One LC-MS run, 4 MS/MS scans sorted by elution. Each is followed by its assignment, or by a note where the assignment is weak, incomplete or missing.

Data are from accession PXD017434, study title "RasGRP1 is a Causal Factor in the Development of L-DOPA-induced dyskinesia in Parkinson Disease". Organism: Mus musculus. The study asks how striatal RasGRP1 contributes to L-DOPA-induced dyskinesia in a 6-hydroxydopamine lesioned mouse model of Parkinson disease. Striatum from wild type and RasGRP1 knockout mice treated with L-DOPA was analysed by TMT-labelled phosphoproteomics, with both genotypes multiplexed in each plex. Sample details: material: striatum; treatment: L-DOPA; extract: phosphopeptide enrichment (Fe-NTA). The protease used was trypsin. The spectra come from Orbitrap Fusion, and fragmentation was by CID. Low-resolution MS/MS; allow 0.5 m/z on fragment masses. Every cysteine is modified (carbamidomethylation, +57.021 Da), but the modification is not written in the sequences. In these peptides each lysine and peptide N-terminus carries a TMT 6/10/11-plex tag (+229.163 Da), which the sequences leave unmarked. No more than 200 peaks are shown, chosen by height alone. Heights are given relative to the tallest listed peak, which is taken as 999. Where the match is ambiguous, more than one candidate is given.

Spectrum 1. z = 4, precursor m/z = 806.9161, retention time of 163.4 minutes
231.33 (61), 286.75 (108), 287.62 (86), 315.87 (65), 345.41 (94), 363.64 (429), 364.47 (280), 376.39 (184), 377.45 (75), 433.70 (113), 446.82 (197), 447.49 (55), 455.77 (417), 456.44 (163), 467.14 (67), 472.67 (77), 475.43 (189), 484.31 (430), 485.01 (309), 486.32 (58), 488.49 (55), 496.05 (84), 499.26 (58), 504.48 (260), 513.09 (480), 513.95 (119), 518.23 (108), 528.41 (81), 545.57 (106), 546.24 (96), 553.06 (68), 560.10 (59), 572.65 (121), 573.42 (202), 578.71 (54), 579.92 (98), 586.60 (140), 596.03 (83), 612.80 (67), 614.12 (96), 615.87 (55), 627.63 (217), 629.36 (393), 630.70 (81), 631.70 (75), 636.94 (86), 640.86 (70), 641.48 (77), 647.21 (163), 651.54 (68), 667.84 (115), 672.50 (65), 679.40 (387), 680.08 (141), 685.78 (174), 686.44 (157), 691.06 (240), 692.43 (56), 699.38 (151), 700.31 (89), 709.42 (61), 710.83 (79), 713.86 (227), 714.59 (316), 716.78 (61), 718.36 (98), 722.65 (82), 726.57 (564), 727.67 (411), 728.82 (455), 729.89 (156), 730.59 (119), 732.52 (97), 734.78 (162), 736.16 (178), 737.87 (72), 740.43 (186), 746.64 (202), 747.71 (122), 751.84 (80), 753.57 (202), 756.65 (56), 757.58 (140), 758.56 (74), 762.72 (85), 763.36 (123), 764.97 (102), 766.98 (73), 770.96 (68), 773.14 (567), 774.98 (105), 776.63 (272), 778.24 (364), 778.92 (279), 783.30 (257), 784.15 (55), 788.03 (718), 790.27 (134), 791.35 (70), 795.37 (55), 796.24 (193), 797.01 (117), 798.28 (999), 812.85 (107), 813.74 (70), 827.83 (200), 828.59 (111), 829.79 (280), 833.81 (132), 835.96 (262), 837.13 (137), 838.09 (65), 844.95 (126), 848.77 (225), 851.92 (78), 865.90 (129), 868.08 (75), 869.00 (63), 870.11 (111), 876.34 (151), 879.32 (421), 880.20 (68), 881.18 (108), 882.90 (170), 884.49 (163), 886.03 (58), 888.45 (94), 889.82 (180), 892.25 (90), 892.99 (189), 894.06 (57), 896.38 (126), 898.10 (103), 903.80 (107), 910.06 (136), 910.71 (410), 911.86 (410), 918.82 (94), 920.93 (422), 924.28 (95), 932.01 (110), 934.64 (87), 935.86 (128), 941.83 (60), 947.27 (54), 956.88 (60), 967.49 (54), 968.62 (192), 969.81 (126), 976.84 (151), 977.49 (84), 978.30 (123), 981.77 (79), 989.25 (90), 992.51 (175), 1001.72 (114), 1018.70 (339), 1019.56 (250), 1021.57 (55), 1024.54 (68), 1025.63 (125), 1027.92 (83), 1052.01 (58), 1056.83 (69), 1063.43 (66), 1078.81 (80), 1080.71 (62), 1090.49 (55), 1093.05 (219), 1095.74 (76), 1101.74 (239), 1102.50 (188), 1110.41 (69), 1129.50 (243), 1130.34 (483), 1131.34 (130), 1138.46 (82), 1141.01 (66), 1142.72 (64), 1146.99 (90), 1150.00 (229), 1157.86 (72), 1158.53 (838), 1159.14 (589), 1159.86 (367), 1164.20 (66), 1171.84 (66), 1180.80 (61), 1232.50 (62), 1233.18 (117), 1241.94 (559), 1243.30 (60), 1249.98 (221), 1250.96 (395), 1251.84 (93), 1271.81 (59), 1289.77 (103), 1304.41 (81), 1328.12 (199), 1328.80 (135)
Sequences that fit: {"GPRPGSLDY(+79.97)SSGEGLGLTFGGPSPGPVK": "30%", "GPRPGSLDYSS(+79.97)GEGLGLTFGGPSPGPVK": "25%", "GPRPGSLDYS(+79.97)SGEGLGLTFGGPSPGPVK": "20%", "GPRPGSLDYSSGEGLGLT(+79.97)FGGPSPGPVK": "5%"}
Ion assignments under the best match: [(376.39, "y(1)"), (475.43, "y(2)"), (513.09, "y(9)++"), (572.65, "y(3)"), (629.36, "y(4)"), (726.57, "y(5)"), (892.25, "b(15)++"), (910.71, "y(7)"), (1018.70, "b(18)-H2O++"), (1024.54, "y(9)"), (1158.53, "b(21)++"), (1171.84, "y(10)")]

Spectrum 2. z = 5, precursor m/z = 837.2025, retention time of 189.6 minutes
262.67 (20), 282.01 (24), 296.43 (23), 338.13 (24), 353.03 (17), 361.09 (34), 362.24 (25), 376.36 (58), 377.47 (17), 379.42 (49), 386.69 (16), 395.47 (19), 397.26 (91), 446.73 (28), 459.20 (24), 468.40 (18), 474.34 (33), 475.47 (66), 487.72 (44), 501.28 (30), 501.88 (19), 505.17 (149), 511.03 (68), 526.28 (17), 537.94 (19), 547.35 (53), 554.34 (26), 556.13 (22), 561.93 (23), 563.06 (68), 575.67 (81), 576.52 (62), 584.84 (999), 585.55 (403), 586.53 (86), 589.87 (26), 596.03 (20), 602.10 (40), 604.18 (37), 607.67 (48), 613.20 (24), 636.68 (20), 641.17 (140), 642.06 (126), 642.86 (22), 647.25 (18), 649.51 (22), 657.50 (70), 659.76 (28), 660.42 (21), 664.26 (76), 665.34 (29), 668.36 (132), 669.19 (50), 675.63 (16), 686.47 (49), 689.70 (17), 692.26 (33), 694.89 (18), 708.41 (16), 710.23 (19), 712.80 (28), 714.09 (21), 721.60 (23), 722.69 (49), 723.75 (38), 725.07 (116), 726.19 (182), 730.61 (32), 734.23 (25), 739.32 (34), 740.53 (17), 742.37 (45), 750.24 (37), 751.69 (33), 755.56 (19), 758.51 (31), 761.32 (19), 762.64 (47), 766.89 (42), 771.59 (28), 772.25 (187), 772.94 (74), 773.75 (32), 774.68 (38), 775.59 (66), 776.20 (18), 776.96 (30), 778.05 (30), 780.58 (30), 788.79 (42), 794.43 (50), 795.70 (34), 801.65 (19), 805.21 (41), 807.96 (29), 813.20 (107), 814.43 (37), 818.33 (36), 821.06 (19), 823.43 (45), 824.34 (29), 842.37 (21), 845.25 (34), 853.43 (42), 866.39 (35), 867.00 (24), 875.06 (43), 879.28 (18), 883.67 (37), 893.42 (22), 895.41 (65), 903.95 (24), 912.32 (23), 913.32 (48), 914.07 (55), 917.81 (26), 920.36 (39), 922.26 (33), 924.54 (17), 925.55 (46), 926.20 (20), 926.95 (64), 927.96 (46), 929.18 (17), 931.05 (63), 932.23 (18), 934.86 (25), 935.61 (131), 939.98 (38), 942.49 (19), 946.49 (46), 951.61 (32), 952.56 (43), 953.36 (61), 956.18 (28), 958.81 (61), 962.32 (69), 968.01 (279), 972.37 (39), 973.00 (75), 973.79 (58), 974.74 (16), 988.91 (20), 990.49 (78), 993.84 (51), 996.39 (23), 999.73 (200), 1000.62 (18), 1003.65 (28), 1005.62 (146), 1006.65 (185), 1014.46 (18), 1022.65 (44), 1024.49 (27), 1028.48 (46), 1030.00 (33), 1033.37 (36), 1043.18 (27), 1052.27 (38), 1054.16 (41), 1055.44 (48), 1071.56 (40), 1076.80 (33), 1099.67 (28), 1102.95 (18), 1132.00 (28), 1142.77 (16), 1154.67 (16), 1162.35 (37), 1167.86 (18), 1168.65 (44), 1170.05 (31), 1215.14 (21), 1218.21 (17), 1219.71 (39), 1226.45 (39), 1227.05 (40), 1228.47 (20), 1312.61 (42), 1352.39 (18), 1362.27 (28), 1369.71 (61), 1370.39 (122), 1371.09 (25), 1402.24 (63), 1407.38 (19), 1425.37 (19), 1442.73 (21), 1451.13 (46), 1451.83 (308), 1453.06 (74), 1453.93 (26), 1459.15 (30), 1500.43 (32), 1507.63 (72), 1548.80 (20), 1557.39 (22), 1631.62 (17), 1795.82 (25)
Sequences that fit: {"GHDLSPLASDILTNTSGS(+79.97)MDEGDDYLPPTTPAVEK": "30%", "GHDLSPLASDILTNTS(+79.97)GSMDEGDDYLPPTTPAVEK": "30%", "GHDLSPLASDILT(+79.97)NTSGSMDEGDDYLPPTTPAVEK": "20%", "GHDLSPLASDILTNT(+79.97)SGSMDEGDDYLPPTTPAVEK": "15%"}
Ion assignments under the best match: [(505.17, "y(2)"), (584.84, "y(9)++"), (604.18, "y(3)"), (641.17, "y(10)++"), (668.36, "b(11)++"), (725.07, "b(12)++"), (739.32, "b(5)"), (772.25, "y(5)"), (1071.56, "y(8)"), (1168.65, "y(9)"), (1402.24, "b(25)-H3PO4++")]

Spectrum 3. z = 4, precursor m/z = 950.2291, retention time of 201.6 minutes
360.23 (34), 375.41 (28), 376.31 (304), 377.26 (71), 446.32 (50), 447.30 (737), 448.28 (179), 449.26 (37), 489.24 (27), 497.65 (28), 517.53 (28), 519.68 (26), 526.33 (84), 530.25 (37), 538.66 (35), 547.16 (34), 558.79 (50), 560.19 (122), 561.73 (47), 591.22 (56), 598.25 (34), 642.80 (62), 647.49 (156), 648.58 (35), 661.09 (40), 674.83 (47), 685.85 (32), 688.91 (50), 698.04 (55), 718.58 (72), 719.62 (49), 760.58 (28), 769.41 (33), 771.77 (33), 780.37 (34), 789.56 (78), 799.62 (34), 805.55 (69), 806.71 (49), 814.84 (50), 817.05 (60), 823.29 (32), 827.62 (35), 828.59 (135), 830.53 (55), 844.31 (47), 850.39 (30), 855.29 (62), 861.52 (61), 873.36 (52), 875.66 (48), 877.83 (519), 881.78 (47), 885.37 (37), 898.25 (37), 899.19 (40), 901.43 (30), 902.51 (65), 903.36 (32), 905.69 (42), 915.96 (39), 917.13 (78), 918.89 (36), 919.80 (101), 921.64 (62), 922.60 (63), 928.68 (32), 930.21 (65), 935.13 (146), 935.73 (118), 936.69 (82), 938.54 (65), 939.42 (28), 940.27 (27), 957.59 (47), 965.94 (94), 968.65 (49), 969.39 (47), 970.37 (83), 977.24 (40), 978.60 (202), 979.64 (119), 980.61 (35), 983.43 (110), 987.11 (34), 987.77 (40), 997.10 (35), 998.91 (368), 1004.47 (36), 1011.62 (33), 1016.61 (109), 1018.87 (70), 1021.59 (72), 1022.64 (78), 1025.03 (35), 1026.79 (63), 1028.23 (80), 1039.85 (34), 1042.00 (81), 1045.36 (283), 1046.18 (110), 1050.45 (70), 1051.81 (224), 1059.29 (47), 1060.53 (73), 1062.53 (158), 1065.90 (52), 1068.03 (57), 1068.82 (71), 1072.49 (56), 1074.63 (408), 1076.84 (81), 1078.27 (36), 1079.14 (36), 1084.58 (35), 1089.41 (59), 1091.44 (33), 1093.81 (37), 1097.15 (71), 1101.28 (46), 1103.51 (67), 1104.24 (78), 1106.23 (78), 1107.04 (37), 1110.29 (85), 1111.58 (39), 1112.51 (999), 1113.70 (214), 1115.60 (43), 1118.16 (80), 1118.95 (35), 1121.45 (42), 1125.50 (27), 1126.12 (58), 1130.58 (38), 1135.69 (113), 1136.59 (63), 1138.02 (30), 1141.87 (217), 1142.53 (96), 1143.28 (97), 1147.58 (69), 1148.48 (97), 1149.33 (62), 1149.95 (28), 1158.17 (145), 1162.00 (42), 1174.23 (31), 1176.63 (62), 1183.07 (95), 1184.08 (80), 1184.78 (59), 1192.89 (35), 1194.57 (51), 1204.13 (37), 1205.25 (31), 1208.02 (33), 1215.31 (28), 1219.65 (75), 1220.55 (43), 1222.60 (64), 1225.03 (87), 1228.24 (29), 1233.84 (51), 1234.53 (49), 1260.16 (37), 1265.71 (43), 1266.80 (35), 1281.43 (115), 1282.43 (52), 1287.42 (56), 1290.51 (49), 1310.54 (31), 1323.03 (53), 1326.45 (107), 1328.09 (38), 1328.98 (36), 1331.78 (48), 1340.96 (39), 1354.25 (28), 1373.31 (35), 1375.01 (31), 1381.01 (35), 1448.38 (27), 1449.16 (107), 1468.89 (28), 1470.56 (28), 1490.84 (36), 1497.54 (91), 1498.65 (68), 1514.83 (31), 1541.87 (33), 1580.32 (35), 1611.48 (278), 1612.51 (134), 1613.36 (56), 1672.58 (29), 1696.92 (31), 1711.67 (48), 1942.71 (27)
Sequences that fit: {"HLSNVSSTGS(+79.97)IDM(+15.99)VDSPQLATLADEVSASLAK": "35%", "HLSNVSS(+79.97)TGSIDM(+15.99)VDSPQLATLADEVSASLAK": "15%", "HLSNVS(+79.97)STGSIDM(+15.99)VDSPQLATLADEVSASLAK": "15%", "HLSNVSST(+79.97)GSIDM(+15.99)VDSPQLATLADEVSASLAK": "15%"}
Ion assignments under the best match: [(376.31, "y(1)"), (377.26, "y(1) 13C"), (447.30, "y(2)"), (448.28, "y(2) 13C"), (560.19, "y(3)"), (647.49, "y(4)"), (648.58, "y(4) 13C"), (718.58, "y(5)"), (780.37, "b(5)"), (805.55, "y(6)"), (828.59, "b(14)-H3PO4++"), (877.83, "b(14)++"), (935.13, "b(15)++"), (965.94, "y(17)++"), (978.60, "b(16)++"), (1016.61, "y(8)-NH3"), (1042.00, "b(18)-H3PO4++"), (1112.51, "b(9)"), (1113.70, "b(9) 13C"), (1148.48, "y(9)"), (1149.33, "y(9) 13C"), (1183.07, "b(20)++"), (1219.65, "y(10)"), (1220.55, "y(10) 13C"), (1225.03, "b(21)-NH3++ or b(21)-H2O++"), (1497.54, "b(26)++")]

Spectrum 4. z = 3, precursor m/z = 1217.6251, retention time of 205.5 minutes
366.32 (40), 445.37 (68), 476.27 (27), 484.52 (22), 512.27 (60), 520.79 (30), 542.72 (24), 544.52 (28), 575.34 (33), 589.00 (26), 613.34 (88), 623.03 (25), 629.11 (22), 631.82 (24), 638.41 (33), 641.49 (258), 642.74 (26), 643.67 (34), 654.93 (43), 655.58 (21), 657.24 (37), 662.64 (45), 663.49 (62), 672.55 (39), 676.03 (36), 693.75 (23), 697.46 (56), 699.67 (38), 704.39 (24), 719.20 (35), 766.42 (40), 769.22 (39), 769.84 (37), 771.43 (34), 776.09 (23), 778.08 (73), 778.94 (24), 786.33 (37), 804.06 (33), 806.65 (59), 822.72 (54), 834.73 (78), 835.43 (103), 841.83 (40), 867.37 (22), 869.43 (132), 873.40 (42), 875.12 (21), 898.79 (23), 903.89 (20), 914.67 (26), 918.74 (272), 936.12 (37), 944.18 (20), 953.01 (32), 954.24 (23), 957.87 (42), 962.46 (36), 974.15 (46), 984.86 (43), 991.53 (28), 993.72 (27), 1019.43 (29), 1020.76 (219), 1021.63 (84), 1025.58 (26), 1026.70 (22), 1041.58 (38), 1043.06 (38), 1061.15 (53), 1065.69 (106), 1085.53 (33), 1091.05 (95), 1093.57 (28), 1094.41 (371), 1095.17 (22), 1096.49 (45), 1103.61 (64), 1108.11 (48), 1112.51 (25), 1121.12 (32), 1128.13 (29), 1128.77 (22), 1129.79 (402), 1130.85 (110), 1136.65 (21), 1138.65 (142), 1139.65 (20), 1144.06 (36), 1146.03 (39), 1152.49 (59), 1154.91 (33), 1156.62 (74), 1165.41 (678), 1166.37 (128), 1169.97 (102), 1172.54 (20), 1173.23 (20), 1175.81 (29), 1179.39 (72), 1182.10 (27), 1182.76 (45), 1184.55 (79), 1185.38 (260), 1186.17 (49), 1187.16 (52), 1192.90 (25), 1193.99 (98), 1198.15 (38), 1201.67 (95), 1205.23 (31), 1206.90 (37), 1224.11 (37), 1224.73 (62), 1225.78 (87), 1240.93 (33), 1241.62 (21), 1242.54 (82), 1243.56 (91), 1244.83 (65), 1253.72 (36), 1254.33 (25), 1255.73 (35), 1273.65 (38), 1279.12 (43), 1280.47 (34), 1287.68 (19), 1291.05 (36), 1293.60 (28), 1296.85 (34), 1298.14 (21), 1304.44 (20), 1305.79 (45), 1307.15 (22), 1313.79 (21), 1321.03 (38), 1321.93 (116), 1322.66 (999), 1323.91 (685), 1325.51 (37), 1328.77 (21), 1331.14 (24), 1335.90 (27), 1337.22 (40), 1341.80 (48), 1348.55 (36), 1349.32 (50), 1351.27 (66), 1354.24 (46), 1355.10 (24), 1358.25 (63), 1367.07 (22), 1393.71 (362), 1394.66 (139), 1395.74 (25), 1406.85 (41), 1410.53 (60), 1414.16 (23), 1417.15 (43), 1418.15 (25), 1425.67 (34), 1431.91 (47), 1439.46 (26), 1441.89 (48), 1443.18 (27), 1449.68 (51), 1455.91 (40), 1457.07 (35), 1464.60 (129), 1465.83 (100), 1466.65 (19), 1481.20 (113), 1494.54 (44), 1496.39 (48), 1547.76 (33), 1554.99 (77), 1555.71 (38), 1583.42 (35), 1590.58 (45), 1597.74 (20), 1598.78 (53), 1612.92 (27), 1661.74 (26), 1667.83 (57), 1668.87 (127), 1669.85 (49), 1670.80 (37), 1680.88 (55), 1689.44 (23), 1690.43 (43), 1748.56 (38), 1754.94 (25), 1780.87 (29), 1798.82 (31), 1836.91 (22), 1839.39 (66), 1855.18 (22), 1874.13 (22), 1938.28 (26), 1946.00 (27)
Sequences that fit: {"GASPVPESSLTADLLSVDAFAAPSPASTAS(+79.97)PAK": "80%", "GASPVPESSLTADLLSVDAFAAPSPAST(+79.97)ASPAK": "10%", "GASPVPESSLTADLLSVDAFAAPSPAS(+79.97)TASPAK": "10%"}
Ion assignments under the best match: [(445.37, "b(3)"), (641.49, "b(5)"), (869.43, "b(16)-H2O++ or b(16)-NH3++"), (918.74, "b(17)-H2O++"), (1020.76, "b(19)++"), (1094.41, "b(20)++"), (1129.79, "b(21)++"), (1138.65, "y(9)"), (1139.65, "y(9) 13C"), (1165.41, "b(22)++"), (1185.38, "prec-H3PO4+++"), (1224.73, "y(11)-H3PO4"), (1225.78, "y(10)"), (1255.73, "b(11)"), (1322.66, "y(11)"), (1393.71, "y(12)"), (1394.66, "y(12) 13C"), (1441.89, "b(13)"), (1464.60, "y(13)"), (1667.83, "b(15)"), (1754.94, "b(16)")]